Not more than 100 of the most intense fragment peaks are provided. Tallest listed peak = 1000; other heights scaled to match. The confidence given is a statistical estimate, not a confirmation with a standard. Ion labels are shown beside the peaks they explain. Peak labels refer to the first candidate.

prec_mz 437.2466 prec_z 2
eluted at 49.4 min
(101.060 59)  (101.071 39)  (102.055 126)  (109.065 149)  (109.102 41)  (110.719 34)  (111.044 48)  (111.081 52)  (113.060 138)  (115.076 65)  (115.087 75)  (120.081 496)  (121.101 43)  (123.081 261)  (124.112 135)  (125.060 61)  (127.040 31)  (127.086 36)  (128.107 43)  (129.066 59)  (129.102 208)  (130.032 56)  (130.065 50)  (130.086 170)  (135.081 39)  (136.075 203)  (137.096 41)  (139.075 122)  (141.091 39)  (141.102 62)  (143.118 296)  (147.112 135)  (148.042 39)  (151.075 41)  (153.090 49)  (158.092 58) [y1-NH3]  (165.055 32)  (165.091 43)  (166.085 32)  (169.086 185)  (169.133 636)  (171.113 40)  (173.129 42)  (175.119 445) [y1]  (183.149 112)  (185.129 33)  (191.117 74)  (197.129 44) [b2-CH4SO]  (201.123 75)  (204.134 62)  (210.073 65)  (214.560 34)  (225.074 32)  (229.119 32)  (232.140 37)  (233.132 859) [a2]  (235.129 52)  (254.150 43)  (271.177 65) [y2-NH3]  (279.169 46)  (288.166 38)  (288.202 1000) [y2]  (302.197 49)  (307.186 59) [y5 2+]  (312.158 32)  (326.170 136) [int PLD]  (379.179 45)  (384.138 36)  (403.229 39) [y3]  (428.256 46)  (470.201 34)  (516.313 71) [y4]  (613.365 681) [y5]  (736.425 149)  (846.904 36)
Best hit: M[Oxidation]LPLDLR [confident]
PTMs: oxidation on M1
Chemical formula: C38H68N10O11S
Calculated monoisotopic mass: 872.4790 Da
Explained intensity: 38%
Bonds covered: 5 of 6
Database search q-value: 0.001
Organism: Phaeodactylum tricornutum
Precursor neutral mass: 872.479 Da
Order taken from the database: M1-L2

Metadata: Species of origin: Phaeodactylum tricornutum. For digestion, trypsin was used. Data were collected with HCD fragmentation on Q Exactive HF.